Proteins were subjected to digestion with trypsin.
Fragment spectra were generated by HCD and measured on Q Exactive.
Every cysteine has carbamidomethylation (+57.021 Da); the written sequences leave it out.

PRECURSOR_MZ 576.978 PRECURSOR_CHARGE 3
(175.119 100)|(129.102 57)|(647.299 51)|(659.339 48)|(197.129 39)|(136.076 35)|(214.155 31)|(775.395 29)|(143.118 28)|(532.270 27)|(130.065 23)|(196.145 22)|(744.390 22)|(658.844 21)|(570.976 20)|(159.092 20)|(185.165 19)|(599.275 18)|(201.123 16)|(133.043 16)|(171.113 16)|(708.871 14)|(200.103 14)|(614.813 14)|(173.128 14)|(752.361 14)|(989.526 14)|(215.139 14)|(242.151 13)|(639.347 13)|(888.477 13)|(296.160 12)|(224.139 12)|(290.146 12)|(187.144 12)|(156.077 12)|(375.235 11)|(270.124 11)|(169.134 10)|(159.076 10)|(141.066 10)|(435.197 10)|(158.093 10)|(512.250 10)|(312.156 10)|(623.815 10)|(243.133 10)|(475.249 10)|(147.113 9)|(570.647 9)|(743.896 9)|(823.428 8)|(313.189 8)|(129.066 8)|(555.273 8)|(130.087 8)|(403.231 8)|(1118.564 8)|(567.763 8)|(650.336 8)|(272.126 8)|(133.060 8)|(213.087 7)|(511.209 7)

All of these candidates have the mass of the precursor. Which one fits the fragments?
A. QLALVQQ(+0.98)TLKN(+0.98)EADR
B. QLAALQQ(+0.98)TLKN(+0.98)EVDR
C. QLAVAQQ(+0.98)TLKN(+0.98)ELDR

The answer is C.

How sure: 0.85
Competing matches: QLAVAQ(+0.98)QTLKN(+0.98)ELDR (prob. 0.15)
Fragment matches, assuming the first: 175.119 [y1]; 647.299 [y5]; 659.339 [y11++]; 197.129 [int TL-H2O]; 214.155 [a2]; 775.395 [y6]; 143.118 [int AV-CO]; 532.270 [y4]; 744.390 [y13++]; 570.976 [parent-H2O+++]; 171.113 [int AV]; 708.871 [y12++]; 200.103 [int AQ]; 614.813 [y10-H2O++]; 989.526 [y8]; 215.139 [int TL]; 242.151 [b2]; 888.477 [y7]; 296.160 [b3-NH3]; 224.139 [b2-H2O]; 290.146 [y2]; 187.144 [int TL-CO]; 158.093 [y1-NH3]; 623.815 [y10++]; 243.133 [int EL]; 823.428 [b8-H2O]; 313.189 [b3]; 403.231 [y3]; 1118.564 [y9]; 650.336 [y11-H2O++]